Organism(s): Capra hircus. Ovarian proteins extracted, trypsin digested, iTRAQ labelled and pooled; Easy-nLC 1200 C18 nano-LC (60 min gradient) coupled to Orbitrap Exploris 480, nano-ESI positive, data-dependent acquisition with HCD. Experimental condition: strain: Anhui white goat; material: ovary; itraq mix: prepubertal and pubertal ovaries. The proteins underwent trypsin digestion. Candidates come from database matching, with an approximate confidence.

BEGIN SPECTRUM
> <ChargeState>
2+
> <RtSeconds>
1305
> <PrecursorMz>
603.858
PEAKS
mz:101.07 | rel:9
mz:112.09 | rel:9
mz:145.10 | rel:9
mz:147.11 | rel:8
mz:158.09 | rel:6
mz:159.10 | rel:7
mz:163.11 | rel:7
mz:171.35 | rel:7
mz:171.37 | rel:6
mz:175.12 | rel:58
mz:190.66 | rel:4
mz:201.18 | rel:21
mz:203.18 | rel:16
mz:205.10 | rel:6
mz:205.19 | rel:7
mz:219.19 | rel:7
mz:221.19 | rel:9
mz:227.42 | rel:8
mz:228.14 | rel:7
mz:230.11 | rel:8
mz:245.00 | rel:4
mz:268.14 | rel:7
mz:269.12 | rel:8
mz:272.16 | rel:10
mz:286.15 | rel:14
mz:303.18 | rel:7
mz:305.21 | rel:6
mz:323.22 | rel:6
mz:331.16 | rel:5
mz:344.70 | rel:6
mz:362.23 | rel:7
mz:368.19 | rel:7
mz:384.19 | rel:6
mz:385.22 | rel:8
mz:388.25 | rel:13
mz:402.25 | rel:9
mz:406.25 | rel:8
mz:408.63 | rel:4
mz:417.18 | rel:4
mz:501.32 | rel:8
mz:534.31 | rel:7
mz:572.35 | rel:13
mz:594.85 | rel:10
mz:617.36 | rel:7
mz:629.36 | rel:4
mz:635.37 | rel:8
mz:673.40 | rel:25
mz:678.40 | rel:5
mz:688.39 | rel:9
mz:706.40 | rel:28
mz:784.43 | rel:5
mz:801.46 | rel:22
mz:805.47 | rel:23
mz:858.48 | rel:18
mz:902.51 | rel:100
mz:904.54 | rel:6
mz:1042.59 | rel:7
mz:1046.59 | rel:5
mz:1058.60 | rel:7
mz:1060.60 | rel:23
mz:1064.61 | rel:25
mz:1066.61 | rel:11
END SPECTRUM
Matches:
1) [+304.2054]-TQTAVVQR | 0.99
Calculated mass: 1205.7035 Da
Bond coverage: 7 of 7
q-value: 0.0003
Stretches of unproven order: none
Identified fragments:
- y1 +R, 175.12
- y2 +Q, 303.18
- y3 +V, 402.25
- y4 +V, 501.32
- y5 +A, 572.35
- y6 +T, 673.40
- y7 +Q, 801.46
- b1 +[+304.2054]-T, 406.25
- b2 +Q, 534.31
- b3 +T, 635.37
- b4 +A, 706.40
- b5 +V, 805.47
- b6 +V, 904.54
- y1-NH3, 158.09
- y2-NH3, 286.15
- y3-NH3, 385.22
- y7-NH3, 784.43
- b3-H2O, 617.36
- b4-H2O, 688.39
- parent-H2O++, 594.85
- int TAV, 272.16
- imm. Q, 101.07
- imm. R-NH3, 112.09
- tag ion, 305.21